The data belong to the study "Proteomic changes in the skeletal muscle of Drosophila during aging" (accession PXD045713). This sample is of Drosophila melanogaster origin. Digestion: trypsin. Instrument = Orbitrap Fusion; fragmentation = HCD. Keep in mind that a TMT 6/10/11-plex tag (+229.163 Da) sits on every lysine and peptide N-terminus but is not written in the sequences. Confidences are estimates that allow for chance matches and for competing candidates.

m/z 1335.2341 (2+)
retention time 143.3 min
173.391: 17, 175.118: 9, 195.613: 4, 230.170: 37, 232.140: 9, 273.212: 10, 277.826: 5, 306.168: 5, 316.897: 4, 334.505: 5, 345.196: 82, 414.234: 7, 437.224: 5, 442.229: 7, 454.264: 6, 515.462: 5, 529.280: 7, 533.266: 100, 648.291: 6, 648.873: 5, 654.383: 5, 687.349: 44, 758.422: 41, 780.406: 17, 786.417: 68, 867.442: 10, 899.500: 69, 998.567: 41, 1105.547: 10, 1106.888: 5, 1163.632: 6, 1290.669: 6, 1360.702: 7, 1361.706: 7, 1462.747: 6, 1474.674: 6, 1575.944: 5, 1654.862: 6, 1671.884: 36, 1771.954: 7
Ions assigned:
y1 175.118
tag ion 230.170
y2 232.140
b1 345.196
int PSTGV 442.229
int PLTAA 454.264
b3 529.280
y5 533.266
y6 648.291
b5 687.349
a6 758.422
b6 786.417
b7 899.500
b8 998.567
y11 1105.547
y14 1360.702
y14 isotope 1361.706
y17-NH3 1654.862
y17 1671.884
Interpretation: DPSTGVIVPLTAAISSGLIDATEGR
Confidence: 0.99
Elemental formula: C113[13C]4H198N29[15N]O40 | Precursor mass error: +1.9 ppm | Intensity explained: 80% | Source protein: Short stop, isoform H (shot, A1Z9J3) | Species: Drosophila melanogaster | Order not shown by the fragments: P2-S3, T4-G5, P9-T11, A12-I14, S15-I19, A21-E23